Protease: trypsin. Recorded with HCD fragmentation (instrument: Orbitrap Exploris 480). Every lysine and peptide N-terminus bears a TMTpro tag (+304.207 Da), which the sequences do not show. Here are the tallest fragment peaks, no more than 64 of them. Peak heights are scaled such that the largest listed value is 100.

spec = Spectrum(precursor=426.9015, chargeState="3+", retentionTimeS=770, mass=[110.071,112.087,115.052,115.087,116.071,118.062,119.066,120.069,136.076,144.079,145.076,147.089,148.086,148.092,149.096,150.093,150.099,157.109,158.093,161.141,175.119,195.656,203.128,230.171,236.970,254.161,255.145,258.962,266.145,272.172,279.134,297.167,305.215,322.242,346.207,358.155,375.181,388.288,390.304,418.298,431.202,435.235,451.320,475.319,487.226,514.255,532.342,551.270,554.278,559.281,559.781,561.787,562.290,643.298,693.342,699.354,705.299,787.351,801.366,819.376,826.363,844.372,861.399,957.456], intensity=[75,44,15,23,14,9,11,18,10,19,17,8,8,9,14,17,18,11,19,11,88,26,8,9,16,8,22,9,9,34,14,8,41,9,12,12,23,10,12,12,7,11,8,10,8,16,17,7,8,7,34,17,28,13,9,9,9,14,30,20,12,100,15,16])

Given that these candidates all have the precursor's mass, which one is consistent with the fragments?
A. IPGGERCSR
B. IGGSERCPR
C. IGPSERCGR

Chosen: B (IGGSERCPR). The counts of b and y ions that match are 4 for A, 9 for B and 5 for C.

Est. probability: 0.99
Interpreted peaks: 175.119: y1+, 272.172: y2+, 375.181: y3+, 266.145: y4++, 861.399: y8+, 431.202: y8++, 418.298: b1+, 475.319: b2+, 532.342: b3+, 157.109: y1-H2O+, 158.093: y1-NH3+, 254.161: y2-H2O+, 255.145: y2-NH3+, 358.155: y3-NH3+, 514.255: y4-NH3+, 643.298: y5-NH3+, 787.351: y7-NH3+, 844.372: y8-NH3+, 390.304: a1+, 112.087: immonium R-NH3, 305.215: tag ion